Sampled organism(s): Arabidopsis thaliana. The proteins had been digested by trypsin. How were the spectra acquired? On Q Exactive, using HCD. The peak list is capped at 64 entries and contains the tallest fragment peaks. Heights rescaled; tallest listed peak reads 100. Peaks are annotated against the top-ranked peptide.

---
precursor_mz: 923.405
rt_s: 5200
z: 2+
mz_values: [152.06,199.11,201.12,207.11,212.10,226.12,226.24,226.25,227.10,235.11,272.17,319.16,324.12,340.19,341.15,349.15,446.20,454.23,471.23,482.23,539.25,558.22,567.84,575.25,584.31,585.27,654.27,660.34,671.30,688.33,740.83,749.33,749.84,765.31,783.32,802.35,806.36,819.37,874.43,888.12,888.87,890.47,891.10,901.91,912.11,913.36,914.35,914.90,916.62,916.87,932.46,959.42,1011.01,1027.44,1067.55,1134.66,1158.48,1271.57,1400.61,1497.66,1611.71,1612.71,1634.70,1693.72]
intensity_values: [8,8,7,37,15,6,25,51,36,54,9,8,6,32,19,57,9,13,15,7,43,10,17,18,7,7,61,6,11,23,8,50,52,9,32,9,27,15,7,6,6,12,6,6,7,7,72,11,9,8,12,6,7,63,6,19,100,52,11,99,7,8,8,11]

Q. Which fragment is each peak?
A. y(3) at 319.16; y(4) at 482.23; y(5) at 539.25; y(6) at 654.27; y(7) at 783.32; y(8) at 914.35; y(9) at 1027.44; y(10) at 1158.48; y(11) at 1271.57; y(12) at 1400.61; y(13) at 1497.66; y(13) 2+ at 749.33; y(14) at 1611.71; y(14) 2+ at 806.36; b(2) at 235.11; b(3) at 349.15; b(4) at 446.20; b(5) at 575.25; b(6) at 688.33; b(7) at 819.37; b(8) at 932.46; y(7)-H2O at 765.31; b(5)-NH3 at 558.22; b(6)-NH3 at 671.30; b(7)-NH3 at 802.35; a(2) at 207.11; precursor-NH3 2+ at 914.90; int. PE-CO at 199.11; int. NP at 212.10; int. PE at 227.10; int. PEI at 340.19; int. NPE at 341.15; int. NPEI at 454.23; int. PEIM at 471.23; int. PEIMI at 584.31; y(13) 2+ M+1 at 749.84; y(14) M+1 at 1612.71

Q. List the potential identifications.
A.
1) YANPEIMIMEN(+0.98)GYGDK - very strong

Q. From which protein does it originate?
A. Beta-glucosidase 21 (BGLU21, Q9C525), residues 409 to 424; the same sequence is also encoded elsewhere (other genes: 4).

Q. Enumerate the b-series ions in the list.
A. b2, b3, b4, b5, b6, b7 and b8.